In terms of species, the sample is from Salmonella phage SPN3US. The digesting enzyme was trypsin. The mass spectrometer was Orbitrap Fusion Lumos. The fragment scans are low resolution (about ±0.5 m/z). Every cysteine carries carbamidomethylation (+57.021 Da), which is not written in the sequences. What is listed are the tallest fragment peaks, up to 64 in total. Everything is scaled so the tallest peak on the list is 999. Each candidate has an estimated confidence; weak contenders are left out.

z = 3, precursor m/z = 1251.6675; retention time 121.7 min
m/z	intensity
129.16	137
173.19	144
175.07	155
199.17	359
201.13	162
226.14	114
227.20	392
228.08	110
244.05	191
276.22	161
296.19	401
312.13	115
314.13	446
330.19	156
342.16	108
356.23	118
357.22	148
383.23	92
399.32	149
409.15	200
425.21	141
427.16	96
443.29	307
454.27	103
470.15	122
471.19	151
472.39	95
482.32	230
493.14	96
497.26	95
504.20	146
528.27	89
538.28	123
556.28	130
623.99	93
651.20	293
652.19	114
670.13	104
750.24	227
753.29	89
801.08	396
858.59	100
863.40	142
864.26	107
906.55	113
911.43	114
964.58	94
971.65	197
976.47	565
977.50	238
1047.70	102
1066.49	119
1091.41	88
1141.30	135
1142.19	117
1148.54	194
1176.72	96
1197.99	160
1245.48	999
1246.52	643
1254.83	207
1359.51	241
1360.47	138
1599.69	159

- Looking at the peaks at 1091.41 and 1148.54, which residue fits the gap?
  The residue matching the gap of 57.13 is glycine (G), residue mass 57.02.

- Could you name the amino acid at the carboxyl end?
  It is arginine (R).

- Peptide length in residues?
  35 residues.

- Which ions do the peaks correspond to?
  1245.48 y_11
1246.52 y_11 iso1
976.47 y_8
314.13 b_3
296.19 b_3-H2O
801.08 y_14++
227.20 b_2
199.17 a_2
651.20 y_5
1359.51 y_12
977.50 y_8 iso1
750.24 y_6
1254.83 b_24++
409.15 b_4-H2O
971.65 y_17++
1148.54 y_10
276.22 y_2
1197.99 b_23++
1599.69 y_30++
175.07 y_1
399.32 a_4
504.20 y_4
863.40 y_7
1360.47 y_12 iso1
1141.30 b_22++
556.28 b_5
538.28 b_5-H2O
911.43 a_10
652.19 y_5 iso1
906.55 b_18++
1047.70 y_29+++
858.59 y_15++
427.16 b_4
528.27 a_5
1091.41 y_9

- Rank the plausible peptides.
  LLSLEGPTGALTHGTFTDLLDKLNPGDLLVFNNTR
Probability: 0.99

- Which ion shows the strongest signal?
  Ion: y_11. m/z: 1245.48. Corresponds to the last 11 residues (PGDLLVFNNTR), charge 1+.

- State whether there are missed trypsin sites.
  The chain stayed uncut after K22, which makes 1.

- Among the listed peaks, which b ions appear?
  b2, b3, b4, b5, b18, b22, b23 and b24.

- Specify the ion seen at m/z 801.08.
  mz=801.08; ion=y_14++; description=the last 14 residues (KLNPGDLLVFNNTR), charge 2+